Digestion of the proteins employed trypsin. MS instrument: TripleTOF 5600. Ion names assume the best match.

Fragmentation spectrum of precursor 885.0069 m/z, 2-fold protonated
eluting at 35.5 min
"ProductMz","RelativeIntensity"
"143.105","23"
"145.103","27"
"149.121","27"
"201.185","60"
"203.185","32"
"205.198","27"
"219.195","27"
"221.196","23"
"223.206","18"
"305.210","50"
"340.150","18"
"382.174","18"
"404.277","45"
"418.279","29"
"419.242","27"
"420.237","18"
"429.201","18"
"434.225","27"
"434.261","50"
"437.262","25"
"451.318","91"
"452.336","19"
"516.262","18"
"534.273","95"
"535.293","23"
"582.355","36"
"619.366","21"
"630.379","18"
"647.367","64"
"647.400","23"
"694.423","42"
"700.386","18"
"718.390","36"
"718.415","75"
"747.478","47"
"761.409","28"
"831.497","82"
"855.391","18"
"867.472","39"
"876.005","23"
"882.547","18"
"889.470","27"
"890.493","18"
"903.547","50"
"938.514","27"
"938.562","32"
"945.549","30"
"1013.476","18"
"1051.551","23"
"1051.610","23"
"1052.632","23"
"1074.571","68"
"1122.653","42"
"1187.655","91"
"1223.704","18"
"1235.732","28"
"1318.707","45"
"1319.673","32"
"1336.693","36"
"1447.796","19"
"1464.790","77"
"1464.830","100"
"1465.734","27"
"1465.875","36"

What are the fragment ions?
ion	m/z
y1 +K[+304.2054]	451.318
y2 +M	582.355
y5 +NEL	938.514
y6 +I	1051.610
y7 +A	1122.653
y8 +I	1235.732
b2 +[+304.2054]-ND	534.273
b3 +I	647.367
b4 +A	718.415
b5 +I	831.497
b6 +N	945.549
b7 +E	1074.571
b8 +L	1187.655
b9 +M	1318.707
b2-H2O	516.262
b4-H2O	700.386
a3	619.366
precursor-H2O++	876.005
cleaved tag	305.210

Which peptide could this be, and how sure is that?
#1 [+304.2054]-NDIAINELMK[+304.2054] | high

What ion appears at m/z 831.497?
What appears at m/z 831.497 is b5, namely the first 5 residues (NDIAI), charge 1+.

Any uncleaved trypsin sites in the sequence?
Missed cleavages: none.